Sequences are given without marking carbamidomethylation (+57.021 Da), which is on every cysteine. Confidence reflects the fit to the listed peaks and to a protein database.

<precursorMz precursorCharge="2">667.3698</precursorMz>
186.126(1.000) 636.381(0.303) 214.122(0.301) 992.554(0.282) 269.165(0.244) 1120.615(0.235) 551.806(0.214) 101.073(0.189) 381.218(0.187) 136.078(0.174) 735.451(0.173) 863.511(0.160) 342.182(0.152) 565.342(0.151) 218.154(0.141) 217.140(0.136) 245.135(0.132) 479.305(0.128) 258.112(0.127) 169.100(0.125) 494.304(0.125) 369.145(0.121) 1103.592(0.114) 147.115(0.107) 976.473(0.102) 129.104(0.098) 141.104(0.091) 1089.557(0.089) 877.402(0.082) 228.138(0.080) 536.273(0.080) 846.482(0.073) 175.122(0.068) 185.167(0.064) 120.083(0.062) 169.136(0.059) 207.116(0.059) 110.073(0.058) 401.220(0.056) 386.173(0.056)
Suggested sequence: NVQEQVAALYAK, secure, 99%
PTMs: none | Explained intensity: 72% | Bond coverage: 10 of 11 | Taxon: Carnobacterium divergens | Precursor neutral mass: 1332.725 Da
Peak identities:
- 186.126: a2
- 636.381: y6
- 214.122: b2
- 992.554: y9
- 1120.615: y10
- 551.806: y10-H2O^2
- 101.073: imm Q
- 381.218: y3
- 136.078: imm Y
- 735.451: y7
- 863.511: y8
- 342.182: b3
- 565.342: y5
- 218.154: y2
- 258.112: int QE
- 494.304: y4
- 1103.592: y10-NH3
- 147.115: y1
- 129.104: y1-H2O
- 228.138: int VQ
- 846.482: y8-NH3
- 386.173: int QEQ

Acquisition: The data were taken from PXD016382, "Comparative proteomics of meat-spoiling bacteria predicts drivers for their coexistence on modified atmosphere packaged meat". Sample conditions: material: bacterial cells; medium: meat simulation medium; time: exponential growth phase. Digested with trypsin. Instrument and fragmentation method: Q Exactive HF-X, HCD.